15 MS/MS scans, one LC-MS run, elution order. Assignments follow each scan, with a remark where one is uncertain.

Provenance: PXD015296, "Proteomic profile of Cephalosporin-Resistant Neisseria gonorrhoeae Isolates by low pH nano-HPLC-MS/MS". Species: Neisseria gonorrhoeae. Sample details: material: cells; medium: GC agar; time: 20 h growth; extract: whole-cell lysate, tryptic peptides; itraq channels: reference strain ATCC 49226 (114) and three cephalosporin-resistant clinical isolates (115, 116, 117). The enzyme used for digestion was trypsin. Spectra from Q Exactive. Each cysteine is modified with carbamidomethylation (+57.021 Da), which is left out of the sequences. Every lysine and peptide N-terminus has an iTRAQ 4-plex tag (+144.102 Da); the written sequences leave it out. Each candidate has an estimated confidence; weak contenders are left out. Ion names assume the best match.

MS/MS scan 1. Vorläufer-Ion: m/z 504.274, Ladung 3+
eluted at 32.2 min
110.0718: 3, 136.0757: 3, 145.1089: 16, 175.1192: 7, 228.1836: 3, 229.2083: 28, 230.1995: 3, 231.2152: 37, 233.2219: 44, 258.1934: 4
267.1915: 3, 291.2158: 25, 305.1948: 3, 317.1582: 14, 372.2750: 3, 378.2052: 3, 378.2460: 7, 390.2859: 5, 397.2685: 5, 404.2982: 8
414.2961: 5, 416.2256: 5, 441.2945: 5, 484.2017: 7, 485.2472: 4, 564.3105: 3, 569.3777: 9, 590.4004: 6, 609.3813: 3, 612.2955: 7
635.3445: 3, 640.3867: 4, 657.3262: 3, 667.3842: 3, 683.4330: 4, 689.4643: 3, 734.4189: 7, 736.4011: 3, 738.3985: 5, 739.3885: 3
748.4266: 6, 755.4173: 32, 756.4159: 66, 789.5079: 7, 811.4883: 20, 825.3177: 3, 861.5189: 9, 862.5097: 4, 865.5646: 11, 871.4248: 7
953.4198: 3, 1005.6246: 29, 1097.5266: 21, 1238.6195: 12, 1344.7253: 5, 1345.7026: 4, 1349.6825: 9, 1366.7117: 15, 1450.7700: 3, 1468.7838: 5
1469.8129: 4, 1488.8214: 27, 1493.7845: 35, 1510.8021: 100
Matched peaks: y1 +K = 291.2158, y2 +S = 378.2460, y5 +AGE(na) = 657.3262, y7 +DV = 871.4248, y9 +PE = 1097.5266, b1 +L = 258.1934, b2 +R = 414.2961, b4 +PE = 640.3867, b5 +D = 755.4173, b5++ = 378.2052, b2-NH3 = 397.2685, b5-NH3 = 738.3985, a1 = 230.1995, precursor = 1510.8021, intact tag = 145.1089
Proposed sequence: LRPEDVAGESK + a sodium ion in place of a proton (+21.982 Da) (site open)
Conf.: 90%
Not ruled out: none

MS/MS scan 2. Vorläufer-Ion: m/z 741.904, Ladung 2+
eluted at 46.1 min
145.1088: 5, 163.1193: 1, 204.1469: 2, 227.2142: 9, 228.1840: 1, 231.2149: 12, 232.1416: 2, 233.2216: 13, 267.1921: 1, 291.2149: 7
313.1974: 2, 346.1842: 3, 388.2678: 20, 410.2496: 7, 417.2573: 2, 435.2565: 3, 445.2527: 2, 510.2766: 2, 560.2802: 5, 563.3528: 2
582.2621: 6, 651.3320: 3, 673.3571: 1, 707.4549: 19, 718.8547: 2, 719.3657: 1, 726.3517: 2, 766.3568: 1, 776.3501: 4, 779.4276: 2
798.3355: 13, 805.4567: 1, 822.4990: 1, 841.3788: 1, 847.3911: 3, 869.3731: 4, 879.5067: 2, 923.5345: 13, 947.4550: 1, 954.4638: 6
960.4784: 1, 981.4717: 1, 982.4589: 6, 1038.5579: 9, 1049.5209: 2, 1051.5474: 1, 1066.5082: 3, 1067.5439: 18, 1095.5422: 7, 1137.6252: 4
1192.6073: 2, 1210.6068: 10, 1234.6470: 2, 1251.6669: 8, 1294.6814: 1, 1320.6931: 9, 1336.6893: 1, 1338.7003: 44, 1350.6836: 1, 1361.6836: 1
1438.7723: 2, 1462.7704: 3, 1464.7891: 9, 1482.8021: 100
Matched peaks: no ion series assigned
Proposed sequence: no reliable match

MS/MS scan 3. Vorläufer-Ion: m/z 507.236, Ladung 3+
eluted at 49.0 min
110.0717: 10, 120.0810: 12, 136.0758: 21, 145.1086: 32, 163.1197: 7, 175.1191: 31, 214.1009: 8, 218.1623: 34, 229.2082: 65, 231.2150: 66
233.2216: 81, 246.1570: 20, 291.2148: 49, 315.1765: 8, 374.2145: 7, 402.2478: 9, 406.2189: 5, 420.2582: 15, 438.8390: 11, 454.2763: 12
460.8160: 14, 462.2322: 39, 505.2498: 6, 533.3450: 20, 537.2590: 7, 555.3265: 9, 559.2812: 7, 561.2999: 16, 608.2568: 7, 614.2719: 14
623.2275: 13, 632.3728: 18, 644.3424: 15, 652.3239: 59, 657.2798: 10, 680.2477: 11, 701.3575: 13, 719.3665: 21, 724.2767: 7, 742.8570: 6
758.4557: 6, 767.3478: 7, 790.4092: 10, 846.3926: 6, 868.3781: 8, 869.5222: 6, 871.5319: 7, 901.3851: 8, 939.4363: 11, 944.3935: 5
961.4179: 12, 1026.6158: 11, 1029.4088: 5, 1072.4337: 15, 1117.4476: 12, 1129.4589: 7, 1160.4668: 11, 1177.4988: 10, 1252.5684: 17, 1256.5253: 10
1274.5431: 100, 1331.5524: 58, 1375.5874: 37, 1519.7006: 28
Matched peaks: y1 +R = 175.1191, y3 +QA = 374.2145, y4 +M = 505.2498, y5 +F = 652.3239, y6 +D = 767.3478, y8 +TA = 939.4363, y10 +SE(na) = 1177.4988, b1 +T = 246.1570, b7 = 868.3781, b10 +FMQ = 1274.5431, y10-NH3 = 1160.4668, b10-H2O = 1256.5253, a1 = 218.1623, a3 = 402.2478, precursor = 1519.7006, int. PSE(na)TAD = 623.2275, imm F = 120.0810, intact tag = 145.1086
Proposed sequence: TPSETADFMQAR with a sodium ion in place of a proton (+21.982 Da); the site is not settled
Conf.: 90%
Not ruled out: none

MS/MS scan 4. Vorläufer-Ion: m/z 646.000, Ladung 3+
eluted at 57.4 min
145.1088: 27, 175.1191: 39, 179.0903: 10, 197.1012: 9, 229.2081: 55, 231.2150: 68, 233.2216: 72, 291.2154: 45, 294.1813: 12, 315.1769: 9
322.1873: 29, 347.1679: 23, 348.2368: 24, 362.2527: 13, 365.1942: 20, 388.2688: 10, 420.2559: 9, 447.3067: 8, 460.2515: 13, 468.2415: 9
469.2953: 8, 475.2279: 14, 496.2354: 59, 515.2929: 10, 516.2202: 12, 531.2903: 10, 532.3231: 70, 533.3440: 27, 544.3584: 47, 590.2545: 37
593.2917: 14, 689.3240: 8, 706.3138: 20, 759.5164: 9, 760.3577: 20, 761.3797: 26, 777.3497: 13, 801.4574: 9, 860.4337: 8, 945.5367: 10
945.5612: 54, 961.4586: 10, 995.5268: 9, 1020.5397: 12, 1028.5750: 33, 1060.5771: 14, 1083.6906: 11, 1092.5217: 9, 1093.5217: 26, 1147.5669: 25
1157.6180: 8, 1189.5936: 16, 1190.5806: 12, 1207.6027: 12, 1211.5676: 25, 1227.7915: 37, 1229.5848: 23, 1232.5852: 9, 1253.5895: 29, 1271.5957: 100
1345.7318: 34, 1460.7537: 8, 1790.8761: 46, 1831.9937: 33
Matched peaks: y1 +R = 175.1191, y7 = 945.5612, y8 +D = 1060.5771, y10 +VW = 1345.7318, y11 +D = 1460.7537, y14++ +GSD = 860.4337, b4 = 475.2279, b5 +D = 590.2545, b6 +V = 689.3240, intact tag = 145.1088
Proposed sequence: AGSDDVWDKAEQGLR selected as M+1
Conf.: 85%
Not ruled out: none
Chemical formula: C77[13C]6H131N23[15N]2O28
Bonds covered: 7 of 14
Stretches of unproven order: G2-D4, K9-L14

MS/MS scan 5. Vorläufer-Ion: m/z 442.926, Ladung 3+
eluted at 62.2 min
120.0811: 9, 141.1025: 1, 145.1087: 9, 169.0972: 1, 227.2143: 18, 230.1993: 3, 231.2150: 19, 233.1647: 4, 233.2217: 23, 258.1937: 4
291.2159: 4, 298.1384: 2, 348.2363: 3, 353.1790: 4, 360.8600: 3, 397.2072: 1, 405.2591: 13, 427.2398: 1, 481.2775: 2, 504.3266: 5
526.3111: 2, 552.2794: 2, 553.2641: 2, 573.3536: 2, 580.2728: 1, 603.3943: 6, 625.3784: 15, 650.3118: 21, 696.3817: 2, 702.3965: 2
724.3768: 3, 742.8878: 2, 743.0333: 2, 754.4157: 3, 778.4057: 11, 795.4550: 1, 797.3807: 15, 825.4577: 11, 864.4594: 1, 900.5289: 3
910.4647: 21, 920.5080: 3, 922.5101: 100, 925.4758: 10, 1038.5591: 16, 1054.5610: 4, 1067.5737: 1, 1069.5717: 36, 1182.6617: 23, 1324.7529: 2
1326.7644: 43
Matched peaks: no ion series assigned
Proposed sequence: none found

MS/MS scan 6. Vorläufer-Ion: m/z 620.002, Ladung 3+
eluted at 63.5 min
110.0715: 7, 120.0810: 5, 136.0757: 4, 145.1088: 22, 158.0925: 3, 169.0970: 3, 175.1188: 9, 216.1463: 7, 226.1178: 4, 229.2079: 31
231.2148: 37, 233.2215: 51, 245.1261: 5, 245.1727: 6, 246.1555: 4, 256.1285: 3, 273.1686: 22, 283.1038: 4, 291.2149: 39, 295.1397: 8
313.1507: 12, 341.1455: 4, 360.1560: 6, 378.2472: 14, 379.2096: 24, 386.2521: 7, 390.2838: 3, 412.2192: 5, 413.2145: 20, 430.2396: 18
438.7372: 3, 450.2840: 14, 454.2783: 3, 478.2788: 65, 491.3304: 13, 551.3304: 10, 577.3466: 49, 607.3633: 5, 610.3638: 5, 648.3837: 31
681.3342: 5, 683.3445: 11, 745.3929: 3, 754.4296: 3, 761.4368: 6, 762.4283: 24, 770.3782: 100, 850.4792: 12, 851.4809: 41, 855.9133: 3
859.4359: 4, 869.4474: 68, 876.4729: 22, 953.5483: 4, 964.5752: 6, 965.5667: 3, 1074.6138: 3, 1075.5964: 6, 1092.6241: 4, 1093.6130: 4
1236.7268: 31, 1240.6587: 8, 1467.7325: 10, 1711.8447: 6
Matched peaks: y1 +R = 175.1188, y4 +PAS = 430.2396, y7 +N(-nh3)GV = 683.3445, y8 +S = 770.3782, y9 +V = 869.4474, b1 +A = 216.1463, b2 +Y = 379.2096, b3 +V = 478.2788, b4 +V = 577.3466, b5 +A = 648.3837, b6 +N = 762.4283, b7 +N = 876.4729, y1-NH3 = 158.0925, y2-NH3 = 245.1261, y4-NH3 = 413.2145, b6-NH3 = 745.3929, b7-NH3 = 859.4359, a3 = 450.2840, int. PA = 169.0970, int. PAS = 256.1285, int. VSN(-nh3)G = 341.1455, imm Y = 136.0757, intact tag = 145.1088
Proposed sequence: AYVVANNLVSN(-nh3)GVPASR
Conf.: 70%
Not ruled out: none

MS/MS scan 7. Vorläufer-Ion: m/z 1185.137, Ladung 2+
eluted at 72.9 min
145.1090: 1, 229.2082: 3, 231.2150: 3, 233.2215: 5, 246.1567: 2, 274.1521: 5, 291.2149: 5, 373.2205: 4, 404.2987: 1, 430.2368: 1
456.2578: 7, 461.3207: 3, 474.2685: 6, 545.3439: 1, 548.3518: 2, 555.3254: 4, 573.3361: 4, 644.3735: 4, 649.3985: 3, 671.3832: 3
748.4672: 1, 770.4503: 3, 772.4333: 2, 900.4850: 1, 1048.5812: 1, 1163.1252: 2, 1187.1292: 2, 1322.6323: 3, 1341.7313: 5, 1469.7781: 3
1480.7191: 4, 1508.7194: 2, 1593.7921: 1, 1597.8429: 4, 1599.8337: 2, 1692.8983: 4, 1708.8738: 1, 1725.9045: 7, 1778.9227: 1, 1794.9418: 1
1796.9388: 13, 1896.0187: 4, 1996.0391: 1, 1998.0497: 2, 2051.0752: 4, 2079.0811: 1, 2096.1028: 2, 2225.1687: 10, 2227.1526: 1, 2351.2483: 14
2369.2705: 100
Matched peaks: no ion series assigned
Proposed sequence: none found

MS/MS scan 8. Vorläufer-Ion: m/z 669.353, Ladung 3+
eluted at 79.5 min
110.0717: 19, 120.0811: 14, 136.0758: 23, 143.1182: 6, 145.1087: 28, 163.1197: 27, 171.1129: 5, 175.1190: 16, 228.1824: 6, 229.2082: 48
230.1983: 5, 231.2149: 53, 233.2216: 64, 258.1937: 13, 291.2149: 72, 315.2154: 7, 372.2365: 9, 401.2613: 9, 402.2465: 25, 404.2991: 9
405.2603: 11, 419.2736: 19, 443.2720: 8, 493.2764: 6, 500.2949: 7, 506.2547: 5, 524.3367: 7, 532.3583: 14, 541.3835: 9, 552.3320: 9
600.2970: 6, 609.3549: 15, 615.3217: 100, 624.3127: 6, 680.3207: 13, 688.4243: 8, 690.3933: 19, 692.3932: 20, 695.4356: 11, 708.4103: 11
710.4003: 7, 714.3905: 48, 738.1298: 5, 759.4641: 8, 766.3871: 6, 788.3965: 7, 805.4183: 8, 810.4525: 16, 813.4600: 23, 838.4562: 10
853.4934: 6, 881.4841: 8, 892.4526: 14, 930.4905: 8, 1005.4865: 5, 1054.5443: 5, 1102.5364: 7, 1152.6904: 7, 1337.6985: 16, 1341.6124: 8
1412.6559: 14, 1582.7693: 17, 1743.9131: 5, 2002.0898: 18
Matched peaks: y1 +K = 291.2149, y2 +Q = 419.2736, y3 +I = 532.3583, y5 +DY = 810.4525, y6 +A = 881.4841, b1 +L = 258.1937, b2 +F = 405.2603, b3 +F = 552.3320, b4 +G = 609.3549, b5 +T = 710.4003, b6 +Q = 838.4562, b8 +TN(deam) = 1054.5443, y2-H2O = 401.2613, y2-NH3 = 402.2465, b5-H2O = 692.3932, a1 = 230.1983, a3 = 524.3367, imm F = 120.0811, imm Y = 136.0758, intact tag = 145.1087
Proposed sequence: LFFGTQTN(deam)AADYIQK
Conf.: 90%
Not ruled out: none
Chemical formula: C87[13C]6H140N20[15N]2O27
Bonds covered: 12 of 14
Stretches of unproven order: T7-N8, D11-Y12

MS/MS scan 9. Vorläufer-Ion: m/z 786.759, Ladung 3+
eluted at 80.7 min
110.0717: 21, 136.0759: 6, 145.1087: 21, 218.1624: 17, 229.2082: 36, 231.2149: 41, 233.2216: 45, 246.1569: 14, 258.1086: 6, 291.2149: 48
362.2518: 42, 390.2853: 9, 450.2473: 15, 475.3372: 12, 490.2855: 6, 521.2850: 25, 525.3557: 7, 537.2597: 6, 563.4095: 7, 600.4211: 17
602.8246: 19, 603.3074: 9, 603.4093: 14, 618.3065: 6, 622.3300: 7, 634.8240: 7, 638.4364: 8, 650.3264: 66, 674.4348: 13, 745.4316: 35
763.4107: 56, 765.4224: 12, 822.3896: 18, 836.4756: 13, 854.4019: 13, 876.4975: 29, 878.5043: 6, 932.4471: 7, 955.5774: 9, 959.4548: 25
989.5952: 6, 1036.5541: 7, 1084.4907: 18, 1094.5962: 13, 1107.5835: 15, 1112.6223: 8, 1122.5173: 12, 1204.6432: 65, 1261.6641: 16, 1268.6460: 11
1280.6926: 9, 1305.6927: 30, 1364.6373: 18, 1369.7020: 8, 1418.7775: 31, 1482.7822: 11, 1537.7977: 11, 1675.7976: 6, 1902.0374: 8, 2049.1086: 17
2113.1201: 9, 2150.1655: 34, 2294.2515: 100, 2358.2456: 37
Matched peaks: y1 +K = 291.2149, y2 +A = 362.2518, y3 +I = 475.3372, y6 +AGA = 674.4348, y8 +GM(ox) = 878.5043, y12 = 1268.6460, y12++ = 634.8240, y13 +T = 1369.7020, y14 +L = 1482.7822, y20 = 2113.1201, b1 +T = 246.1569, b3 +FG = 450.2473, b4 +A = 521.2850, b5 +E = 650.3264, b6 +L = 763.4107, b7 +I = 876.4975, b8 +L = 989.5952, b14 = 1537.7977, y10-CH4SO = 1036.5541, y12-CH4SO = 1204.6432, y12-CH4SO++ = 602.8246, y13-CH4SO = 1305.6927, y14-CH4SO = 1418.7775, y19-CH4SO = 1902.0374, y20-CH4SO = 2049.1086, a1 = 218.1624, a5 = 622.3300, precursor-CH4SO+++ = 765.4224, int. GAE = 258.1086, intact tag = 145.1087
Proposed sequence: TFGAELILTPAAEGM(ox)AGAIAK with a sodium ion in place of a proton (+21.982 Da); the site is not settled
Conf.: 90%
Not ruled out: none

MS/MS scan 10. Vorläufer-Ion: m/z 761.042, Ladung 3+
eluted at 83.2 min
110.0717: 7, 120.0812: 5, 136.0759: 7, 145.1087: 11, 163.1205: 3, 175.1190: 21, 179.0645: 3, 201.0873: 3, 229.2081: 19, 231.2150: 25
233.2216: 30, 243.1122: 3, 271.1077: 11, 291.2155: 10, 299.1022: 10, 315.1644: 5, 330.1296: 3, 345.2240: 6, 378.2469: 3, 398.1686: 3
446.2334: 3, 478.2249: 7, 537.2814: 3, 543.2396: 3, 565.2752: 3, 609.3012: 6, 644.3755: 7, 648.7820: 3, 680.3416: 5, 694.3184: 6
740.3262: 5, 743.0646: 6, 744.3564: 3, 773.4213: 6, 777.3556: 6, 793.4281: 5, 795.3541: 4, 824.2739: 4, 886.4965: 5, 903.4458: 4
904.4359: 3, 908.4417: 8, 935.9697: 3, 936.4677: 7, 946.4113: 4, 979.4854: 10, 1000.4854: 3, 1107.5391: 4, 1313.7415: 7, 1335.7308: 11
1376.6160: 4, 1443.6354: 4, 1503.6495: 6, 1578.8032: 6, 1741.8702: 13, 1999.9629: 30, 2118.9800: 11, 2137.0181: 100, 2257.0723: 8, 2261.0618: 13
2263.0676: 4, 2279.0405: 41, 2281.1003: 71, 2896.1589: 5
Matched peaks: y1 +R = 175.1190, y3 +AV = 345.2240, y6 +GLE = 644.3755, y7 +E = 773.4213, y8 +L = 886.4965, y12 = 1313.7415, y15 +GAD(na) = 1578.8032, y16 +Y = 1741.8702, y17++ +E = 935.9697, y18 +E = 1999.9629, y18++ = 1000.4854, b10++ = 648.7820, b15++ = 904.4359, imm H = 110.0717, imm Y = 136.0759, intact tag = 145.1087
Proposed sequence: HEEYGADSIQVLEGLEAVR, carrying a sodium ion in place of a proton (+21.982 Da) at an undetermined site
Conf.: 90%
Not ruled out: none

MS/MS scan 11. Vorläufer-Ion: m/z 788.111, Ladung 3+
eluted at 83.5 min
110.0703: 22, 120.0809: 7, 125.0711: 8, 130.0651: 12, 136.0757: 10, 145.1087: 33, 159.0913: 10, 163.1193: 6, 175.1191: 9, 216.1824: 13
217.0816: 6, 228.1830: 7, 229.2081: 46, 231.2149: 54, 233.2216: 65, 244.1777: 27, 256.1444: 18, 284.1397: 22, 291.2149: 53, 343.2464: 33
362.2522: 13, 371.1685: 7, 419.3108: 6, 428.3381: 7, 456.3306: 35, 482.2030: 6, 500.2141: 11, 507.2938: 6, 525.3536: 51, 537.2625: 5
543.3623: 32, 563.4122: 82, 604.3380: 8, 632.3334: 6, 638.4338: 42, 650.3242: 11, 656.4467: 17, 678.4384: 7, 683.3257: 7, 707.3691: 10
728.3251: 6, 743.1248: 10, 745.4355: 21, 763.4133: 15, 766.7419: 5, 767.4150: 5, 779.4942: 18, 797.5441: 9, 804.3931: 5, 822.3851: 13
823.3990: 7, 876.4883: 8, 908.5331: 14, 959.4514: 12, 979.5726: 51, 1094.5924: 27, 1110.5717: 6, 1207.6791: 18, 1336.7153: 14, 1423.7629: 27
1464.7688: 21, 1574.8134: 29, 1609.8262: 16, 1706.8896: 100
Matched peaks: y1 +K = 291.2149, y2 +K = 563.4122, y3 +D = 678.4384, y4 +T = 779.4942, y5 +E = 908.5331, y6 +A = 979.5726, y7 +N(deam) = 1094.5924, y8 +I = 1207.6791, y8++ = 604.3380, y9 +E = 1336.7153, y10 +S = 1423.7629, y11 +W = 1609.8262, y12 +P = 1706.8896, b1 +V = 244.1777, b2 +V = 343.2464, b3 +L = 456.3306, b4 +S = 543.3623, b5 +L = 656.4467, b4-H2O = 525.3536, b5-H2O = 638.4338, a1 = 216.1824, a3 = 428.3381, int. SE = 217.0816, int. PW-CO = 256.1444, int. PW = 284.1397, int. PWS = 371.1685, int. PWSE = 500.2141, int. PWSEIN(deam) = 728.3251, imm W = 159.0913, intact tag = 145.1087
Proposed sequence: VVLSLPWSEIN(deam)AETDKK
Conf.: 99%
Not ruled out: none
Chemical formula: C99[13C]9H176N23[15N]3O32
Bonds covered: 16 of 16
Stretches of unproven order: none

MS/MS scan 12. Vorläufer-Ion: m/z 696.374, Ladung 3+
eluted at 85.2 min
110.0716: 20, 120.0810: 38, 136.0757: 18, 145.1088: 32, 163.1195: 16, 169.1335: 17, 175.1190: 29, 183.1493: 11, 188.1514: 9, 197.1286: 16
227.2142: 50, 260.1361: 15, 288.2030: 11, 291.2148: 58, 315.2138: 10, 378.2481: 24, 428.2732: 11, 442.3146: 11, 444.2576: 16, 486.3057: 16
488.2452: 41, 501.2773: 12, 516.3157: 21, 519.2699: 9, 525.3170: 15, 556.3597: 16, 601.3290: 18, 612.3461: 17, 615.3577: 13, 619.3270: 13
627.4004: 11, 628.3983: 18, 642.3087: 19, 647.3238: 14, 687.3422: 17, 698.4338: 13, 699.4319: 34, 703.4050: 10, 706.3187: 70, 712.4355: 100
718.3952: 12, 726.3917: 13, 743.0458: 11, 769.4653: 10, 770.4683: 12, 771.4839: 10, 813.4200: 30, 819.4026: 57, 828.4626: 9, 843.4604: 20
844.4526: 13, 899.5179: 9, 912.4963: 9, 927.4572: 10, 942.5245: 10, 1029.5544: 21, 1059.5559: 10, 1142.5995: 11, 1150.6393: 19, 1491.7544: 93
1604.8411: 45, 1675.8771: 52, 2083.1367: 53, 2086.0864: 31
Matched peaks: y1 +R = 175.1190, y5 = 619.3270, y6 +V = 718.3952, y10 = 1142.5995, b3 +LID = 486.3057, b4 +E = 615.3577, b6 +LD = 843.4604, b7 +V = 942.5245, y13-H2O++ = 726.3917, intact tag = 145.1088
Proposed sequence: LIDELDVPAQQVMIEAR selected as M+3
Conf.: 40%
Not ruled out: LIDELDVPAQQ(deam)VMIEAR selected as M+2 (15%); LIDELDVPAQ(deam)QVMIEAR selected as M+2 (10%)

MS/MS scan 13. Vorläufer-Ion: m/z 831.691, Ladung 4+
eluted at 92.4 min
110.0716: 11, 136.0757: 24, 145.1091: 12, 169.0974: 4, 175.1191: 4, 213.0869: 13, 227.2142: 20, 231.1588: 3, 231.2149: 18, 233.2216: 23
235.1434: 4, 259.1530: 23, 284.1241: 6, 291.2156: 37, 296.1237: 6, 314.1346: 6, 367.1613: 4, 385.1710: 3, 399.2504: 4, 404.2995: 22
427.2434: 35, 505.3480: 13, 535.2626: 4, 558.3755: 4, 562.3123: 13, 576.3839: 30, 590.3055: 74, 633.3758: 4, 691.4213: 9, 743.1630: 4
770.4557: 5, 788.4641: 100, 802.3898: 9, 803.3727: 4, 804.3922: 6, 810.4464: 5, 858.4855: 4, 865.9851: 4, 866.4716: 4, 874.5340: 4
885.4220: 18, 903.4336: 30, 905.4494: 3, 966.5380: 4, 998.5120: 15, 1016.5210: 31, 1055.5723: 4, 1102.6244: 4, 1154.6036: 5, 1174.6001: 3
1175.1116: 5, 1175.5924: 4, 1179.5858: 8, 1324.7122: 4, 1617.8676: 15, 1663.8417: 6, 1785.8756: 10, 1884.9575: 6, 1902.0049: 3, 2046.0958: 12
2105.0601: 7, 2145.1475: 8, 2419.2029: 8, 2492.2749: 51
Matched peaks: no ion series assigned
Proposed sequence: unidentified

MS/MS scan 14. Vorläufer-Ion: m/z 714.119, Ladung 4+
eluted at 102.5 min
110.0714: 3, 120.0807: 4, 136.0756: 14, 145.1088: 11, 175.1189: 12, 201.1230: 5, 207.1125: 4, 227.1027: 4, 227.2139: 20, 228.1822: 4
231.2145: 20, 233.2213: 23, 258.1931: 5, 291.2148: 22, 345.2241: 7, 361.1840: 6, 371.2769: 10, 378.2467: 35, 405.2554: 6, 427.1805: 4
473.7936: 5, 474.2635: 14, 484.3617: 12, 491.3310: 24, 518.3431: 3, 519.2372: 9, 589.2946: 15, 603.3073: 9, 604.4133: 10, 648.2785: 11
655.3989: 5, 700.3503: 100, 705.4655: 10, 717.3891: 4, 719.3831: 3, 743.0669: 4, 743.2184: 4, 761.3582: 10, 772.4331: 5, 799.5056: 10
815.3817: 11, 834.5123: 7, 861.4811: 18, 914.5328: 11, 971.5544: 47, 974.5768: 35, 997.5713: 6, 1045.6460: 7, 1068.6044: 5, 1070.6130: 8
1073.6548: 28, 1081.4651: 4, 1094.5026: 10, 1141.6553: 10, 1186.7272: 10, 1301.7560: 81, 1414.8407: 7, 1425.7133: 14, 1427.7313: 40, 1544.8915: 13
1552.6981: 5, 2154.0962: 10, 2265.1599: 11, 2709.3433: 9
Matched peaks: no ion series assigned
Proposed sequence: no peptide assigned

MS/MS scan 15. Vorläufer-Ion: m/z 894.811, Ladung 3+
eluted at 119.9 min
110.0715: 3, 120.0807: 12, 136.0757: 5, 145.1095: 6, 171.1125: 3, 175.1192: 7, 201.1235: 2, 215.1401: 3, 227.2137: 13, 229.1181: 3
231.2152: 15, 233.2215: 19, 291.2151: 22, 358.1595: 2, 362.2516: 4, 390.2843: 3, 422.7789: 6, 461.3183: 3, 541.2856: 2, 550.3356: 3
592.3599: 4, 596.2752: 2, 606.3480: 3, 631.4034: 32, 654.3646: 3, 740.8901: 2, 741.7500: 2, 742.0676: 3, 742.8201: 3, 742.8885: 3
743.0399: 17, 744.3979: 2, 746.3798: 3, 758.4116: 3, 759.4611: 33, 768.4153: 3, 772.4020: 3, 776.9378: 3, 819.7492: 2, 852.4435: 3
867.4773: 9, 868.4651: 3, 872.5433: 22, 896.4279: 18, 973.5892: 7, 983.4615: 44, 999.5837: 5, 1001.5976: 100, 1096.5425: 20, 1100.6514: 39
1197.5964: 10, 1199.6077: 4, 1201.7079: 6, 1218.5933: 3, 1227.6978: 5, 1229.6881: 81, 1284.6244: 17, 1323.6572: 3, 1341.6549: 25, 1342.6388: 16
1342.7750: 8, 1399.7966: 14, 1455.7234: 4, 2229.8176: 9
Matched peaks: y1 +K = 291.2151, y2 +V = 390.2843, y3 +A = 461.3183, y4 +M = 592.3599, b4 = 541.2856, b5 +L = 654.3646, b6 +N = 768.4153, b7 +V = 867.4773, b10-H2O = 1197.5964, imm F = 120.0807, intact tag = 145.1095
Proposed sequence: APNNLNVSFNFVEGESLIMAVK selected as M+1
Conf.: 75%
Not ruled out: APNNLNVSFN(deam)FVEGESLIMAVK (5%)